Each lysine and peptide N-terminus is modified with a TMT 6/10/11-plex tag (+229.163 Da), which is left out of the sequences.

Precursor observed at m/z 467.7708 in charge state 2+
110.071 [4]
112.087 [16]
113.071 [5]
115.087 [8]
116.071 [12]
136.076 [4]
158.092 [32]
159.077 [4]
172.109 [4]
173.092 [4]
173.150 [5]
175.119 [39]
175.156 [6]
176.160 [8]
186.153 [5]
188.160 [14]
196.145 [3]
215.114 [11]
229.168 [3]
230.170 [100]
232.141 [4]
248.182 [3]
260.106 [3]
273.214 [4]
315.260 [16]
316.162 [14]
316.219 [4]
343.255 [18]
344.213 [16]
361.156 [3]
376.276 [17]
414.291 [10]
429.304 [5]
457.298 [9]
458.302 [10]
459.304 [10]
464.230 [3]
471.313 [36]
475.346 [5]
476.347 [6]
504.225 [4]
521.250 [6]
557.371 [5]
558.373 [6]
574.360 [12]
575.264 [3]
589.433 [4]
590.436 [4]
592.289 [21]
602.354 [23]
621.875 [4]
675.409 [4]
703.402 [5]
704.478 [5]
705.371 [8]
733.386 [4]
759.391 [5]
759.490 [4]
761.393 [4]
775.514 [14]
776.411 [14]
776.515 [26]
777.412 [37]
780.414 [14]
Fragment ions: 175.119: y1+; 232.141: y2+; 464.230: y4+; 521.250: y5+; 592.289: y6+; 343.255: b1+; 414.291: b2+; 471.313: b3+; 602.354: b4+; 703.402: b5+; 158.092: y1-NH3+; 215.114: y2-NH3+; 316.162: y3-NH3+; 504.225: y5-NH3+; 575.264: y6-NH3+; 315.260: a1+; 574.360: a4+; 675.409: a5+; 260.106: int(AGM); 361.156: int(AGMT); 112.087: imm. R-NH3; 230.170: intact tag
Leading candidate: LAGMTGR
Match probability: 99%
Modified residues: only the fixed ones | Elemental formula: C36[13C]4H72N11[15N]O11S | Explained intensity: 53% | Organism: Homo sapiens | Neutral mass: 933.527 Da

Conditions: The sample material stems from Homo sapiens. Sample details: strain: HUDEP2; material: cells; mixed conditions: wild type and HBB knockout. The protease here was trypsin. The spectra come from LTQ Orbitrap, and fragmentation was by HCD.